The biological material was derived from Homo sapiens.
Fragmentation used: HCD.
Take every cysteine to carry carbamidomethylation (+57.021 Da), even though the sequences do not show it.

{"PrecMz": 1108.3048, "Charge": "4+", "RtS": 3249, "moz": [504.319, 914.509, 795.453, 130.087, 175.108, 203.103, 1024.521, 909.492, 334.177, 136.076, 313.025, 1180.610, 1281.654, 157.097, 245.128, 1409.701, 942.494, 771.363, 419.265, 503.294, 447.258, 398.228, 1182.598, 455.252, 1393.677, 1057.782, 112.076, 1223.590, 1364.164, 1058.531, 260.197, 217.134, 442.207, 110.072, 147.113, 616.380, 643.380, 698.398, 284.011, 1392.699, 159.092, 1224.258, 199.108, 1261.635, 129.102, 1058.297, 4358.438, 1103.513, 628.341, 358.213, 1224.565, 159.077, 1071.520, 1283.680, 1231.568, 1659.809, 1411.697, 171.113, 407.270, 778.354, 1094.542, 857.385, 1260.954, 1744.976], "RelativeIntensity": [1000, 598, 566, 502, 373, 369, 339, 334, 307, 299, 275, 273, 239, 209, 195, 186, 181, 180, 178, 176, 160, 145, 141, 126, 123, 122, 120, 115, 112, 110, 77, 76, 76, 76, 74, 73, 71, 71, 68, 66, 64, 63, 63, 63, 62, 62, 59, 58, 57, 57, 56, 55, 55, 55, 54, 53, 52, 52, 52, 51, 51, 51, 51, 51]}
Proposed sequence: ECLTPAIYAKLRNKVTPN(deam)GYTLDQCIQTGVDNPGHPFIK (low) or ECLTPAIYAKLRNKVTPNGYTLDQCIQTGVDNPGHPFIK isolated at M+1 (very low) or ECLTPAIYAKLRN(deam)KVTPNGYTLDQCIQTGVDNPGHPFIK (very low) or ECLTPAIYAKLRNKVTPNGYTLDQ(deam)CIQTGVDNPGHPFIK (very low)
Protein: Creatine kinase S-type, mitochondrial (CKMT2, P17540) | Position in protein: 66-104 | Precursor neutral mass: 4429.190 Da
What each peak is under the best match: 110.072 = imm. H, 129.102 = y(1)-H2O, 130.087 = y(1)-NH3, 136.076 = imm. Y, 147.113 = y(1), 157.097 = internal-GV, 159.077 = internal-TG, 171.113 = internal-TP-CO, 199.108 = internal-TP, 217.134 = internal-PF-CO, 245.128 = internal-PF, 260.197 = y(2), 358.213 = internal-PFI, 398.228 = y(7)^2, 407.270 = y(3), 455.252 = y(8)^2, 504.319 = y(4), 698.398 = y(6), 795.453 = y(7), 909.492 = y(8), 1024.521 = y(9), 1180.610 = y(11), 1281.654 = y(12), 1392.699 = y(13)-NH3, 1409.701 = y(13)